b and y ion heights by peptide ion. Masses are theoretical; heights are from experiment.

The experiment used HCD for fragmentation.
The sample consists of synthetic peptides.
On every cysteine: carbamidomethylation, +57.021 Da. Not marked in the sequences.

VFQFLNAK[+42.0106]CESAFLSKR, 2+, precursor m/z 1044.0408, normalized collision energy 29
175.119	18	y1
375.203	85	b3
390.246	19	y3
503.330	10	y4
522.271	17	b4
650.398	12	y5
726.867	11	y12²⁺
808.468	20	y7
856.943	18	y14²⁺
920.972	49	y15²⁺
937.510	20	y8
994.507	17	y16²⁺
1097.541	69	y9
1267.646	69	y10
1338.683	51	y11
1452.726	100	y12
1565.810	37	y13
1712.879	14	y14

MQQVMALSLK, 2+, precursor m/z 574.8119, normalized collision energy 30
147.113	10	y1
260.106	60	b2
260.197	6	y2
347.229	19	y3
388.165	24	b3
460.313	15	y4
487.233	6	b4
509.292	4	y9²⁺
531.350	22	y5
662.391	52	y6
689.311	1	b6
761.459	54	y7
889.518	100	y8
1017.576	13	y9

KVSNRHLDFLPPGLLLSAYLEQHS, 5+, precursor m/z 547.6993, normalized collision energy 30
106.050	24	y1
243.109	26	y2
307.151	12	y5²⁺
371.167	9	y3
388.682	9	y6²⁺
436.579	6	b11³⁺
475.762	15	b8²⁺
487.937	3	b13³⁺
500.210	40	y4
525.632	9	b14³⁺
549.296	54	b9²⁺
563.326	9	b15³⁺
605.838	100	b10²⁺
613.294	49	y5
630.032	4	b17³⁺
654.365	7	b11²⁺
714.380	25	y13²⁺
731.402	53	b13²⁺
762.906	16	y14²⁺
776.357	21	y6
787.944	94	b14²⁺
844.486	49	b15²⁺
847.394	9	y7
934.427	12	y8
980.062	4	b18²⁺
1047.510	6	y9
1210.669	7	b10

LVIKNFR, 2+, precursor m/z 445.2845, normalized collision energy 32
175.119	6	y1
213.160	26	b2
282.666	7	y4²⁺
322.187	4	y2
339.208	21	y5²⁺
388.742	13	y6²⁺
436.230	26	y3
564.325	61	y4
677.409	100	y5
776.478	13	y6

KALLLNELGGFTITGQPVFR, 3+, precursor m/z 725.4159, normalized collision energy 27
175.119	5	y1
200.139	1	b2
259.658	4	y4²⁺
313.223	3	b3
322.187	5	y2
391.742	2	b7²⁺
402.722	4	y7²⁺
421.256	1	y3
426.307	8	b4
459.264	4	y8²⁺
505.306	2	b10²⁺
509.788	2	y9²⁺
518.309	53	y4
539.392	10	b5
578.840	4	b11²⁺
629.364	22	b12²⁺
646.367	13	y5
653.434	3	b6
685.906	2	b13²⁺
703.389	76	y6
736.430	14	b14²⁺
764.940	1	b15²⁺
782.477	8	b7
804.436	100	y7
895.561	8	b8
917.520	24	y8
952.583	5	b9
1009.604	13	b10
1018.568	13	y9
1156.672	12	b11
1257.720	13	b12
1279.679	2	y12
1370.804	4	b13

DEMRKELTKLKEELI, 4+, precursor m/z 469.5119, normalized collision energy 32
132.102	100	y1
245.077	18	b2
245.186	7	y2
395.182	16	b6²⁺
415.560	2	b10³⁺
451.724	12	b7²⁺
458.259	9	b11³⁺
501.273	9	b12³⁺
502.247	3	b8²⁺
544.287	64	b13³⁺
566.295	13	b9²⁺
581.982	93	b14³⁺
587.338	1	y14³⁺
622.837	8	b10²⁺
631.366	6	y5
660.313	6	b5
686.884	9	b11²⁺
744.450	2	y6
751.406	9	b12²⁺
789.356	4	b6
815.927	24	b13²⁺
902.440	2	b7
1003.488	2	b8

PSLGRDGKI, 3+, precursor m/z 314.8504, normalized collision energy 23
132.102	20	y1
185.092	14	b2
260.197	5	y2
313.666	23	b6²⁺
317.218	23	y3
323.188	12	y6²⁺
342.177	5	b7²⁺
379.730	26	y7²⁺
406.225	12	b8²⁺
423.246	100	y8²⁺
432.245	15	y4
626.326	6	b6
645.368	36	y6